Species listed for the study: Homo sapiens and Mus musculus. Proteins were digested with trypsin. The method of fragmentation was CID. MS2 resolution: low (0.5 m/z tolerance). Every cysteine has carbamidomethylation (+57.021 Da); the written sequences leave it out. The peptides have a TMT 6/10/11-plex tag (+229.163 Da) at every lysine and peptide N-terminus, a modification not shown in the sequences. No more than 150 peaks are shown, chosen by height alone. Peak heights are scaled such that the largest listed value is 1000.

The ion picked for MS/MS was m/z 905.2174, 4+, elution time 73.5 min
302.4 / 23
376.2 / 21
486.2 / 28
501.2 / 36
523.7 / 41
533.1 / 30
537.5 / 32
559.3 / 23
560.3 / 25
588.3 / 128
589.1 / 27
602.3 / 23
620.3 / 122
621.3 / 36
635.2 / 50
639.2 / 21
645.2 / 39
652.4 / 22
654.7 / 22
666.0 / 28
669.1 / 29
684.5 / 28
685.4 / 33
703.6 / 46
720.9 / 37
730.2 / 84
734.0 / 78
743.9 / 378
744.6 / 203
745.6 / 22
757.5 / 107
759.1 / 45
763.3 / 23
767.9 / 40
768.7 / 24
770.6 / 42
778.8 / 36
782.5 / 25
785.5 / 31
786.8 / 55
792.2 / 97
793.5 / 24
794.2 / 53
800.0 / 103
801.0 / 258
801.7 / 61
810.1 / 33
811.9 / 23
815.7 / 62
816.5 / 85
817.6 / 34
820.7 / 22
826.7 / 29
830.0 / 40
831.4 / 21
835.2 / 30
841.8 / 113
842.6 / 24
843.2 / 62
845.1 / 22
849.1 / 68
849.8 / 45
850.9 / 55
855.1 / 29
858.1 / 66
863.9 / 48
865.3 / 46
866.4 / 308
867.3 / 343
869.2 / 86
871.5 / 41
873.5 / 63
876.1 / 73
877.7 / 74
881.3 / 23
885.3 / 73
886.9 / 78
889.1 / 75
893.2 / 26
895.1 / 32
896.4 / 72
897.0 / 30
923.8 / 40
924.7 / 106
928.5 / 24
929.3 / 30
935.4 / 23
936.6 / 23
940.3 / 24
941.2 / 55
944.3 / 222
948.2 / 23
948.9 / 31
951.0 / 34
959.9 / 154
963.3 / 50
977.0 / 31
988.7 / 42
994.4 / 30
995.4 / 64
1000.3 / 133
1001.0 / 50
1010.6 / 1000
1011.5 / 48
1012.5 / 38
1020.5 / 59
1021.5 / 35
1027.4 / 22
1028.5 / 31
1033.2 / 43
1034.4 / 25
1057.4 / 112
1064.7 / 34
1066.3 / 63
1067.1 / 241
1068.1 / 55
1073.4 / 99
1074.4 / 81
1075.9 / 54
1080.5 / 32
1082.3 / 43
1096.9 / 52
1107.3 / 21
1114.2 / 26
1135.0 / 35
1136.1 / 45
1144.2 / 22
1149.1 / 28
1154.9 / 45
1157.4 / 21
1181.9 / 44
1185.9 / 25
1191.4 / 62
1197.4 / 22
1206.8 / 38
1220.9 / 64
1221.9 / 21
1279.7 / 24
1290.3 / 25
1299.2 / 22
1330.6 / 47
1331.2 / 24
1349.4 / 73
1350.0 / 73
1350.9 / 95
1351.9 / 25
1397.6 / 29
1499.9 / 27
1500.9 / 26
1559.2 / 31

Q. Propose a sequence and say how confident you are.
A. ASLSPDASDFEHITADTPSRPLSATSNPFK (secure, 99%)

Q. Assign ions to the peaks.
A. 376.2 is y1, 501.2 is b3, 588.3 is b4, 589.1 is b4 iso1, 620.3 is y3, 621.3 is y3 iso1, 743.9 is b12^2+, 800.0 is y20^3+ or b13^2+, 841.8 is b14-H2O^2+, 866.4 is y14^2+, 944.3 is b16^2+, 959.9 is y16^2+, 1000.3 is b27^3+, 1057.4 is y18-H2O^2+, 1073.4 is b9, 1074.4 is b9 iso1, 1080.5 is y8